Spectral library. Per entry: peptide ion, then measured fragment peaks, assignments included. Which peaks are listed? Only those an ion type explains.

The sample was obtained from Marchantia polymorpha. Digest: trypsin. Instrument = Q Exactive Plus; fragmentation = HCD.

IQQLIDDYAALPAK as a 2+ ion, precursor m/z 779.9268
101.071 (0.15) [imm Q]
129.102 (0.11) [y1-H2O]
130.086 (0.07) [y1-NH3]
136.076 (0.05) [imm Y]
147.112 (0.18) [y1]
169.097 (0.04) [int PA]
214.154 (0.14) [a2]
218.150 (0.08) [y2]
225.123 (0.25) [b2-NH3]
242.149 (0.87) [b2]
257.124 (0.12) [int QQ]
297.190 (0.07) [y3-H2O]
315.202 (1.00) [y3]
353.181 (0.16) [b3-NH3]
355.233 (0.08) [int QLI]
370.207 (0.61) [b3]
428.286 (0.22) [y4]
465.160 (0.04) [int DDYA]
466.266 (0.07) [b4-NH3]
483.291 (0.20) [b4]
499.321 (0.10) [y5]
570.360 (0.11) [y6]
650.355 (0.15) [y12-H2O++]
714.378 (0.16) [y13-H2O++]
714.868 (0.06) [y13-NH3++]
733.423 (0.12) [y7]
848.456 (0.13) [y8]
963.476 (0.46) [y9]
1076.559 (0.47) [y10]
1189.643 (0.32) [y11]
1300.672 (0.16) [y12-NH3]
1317.705 (0.32) [y12]
How sure: very high, 99%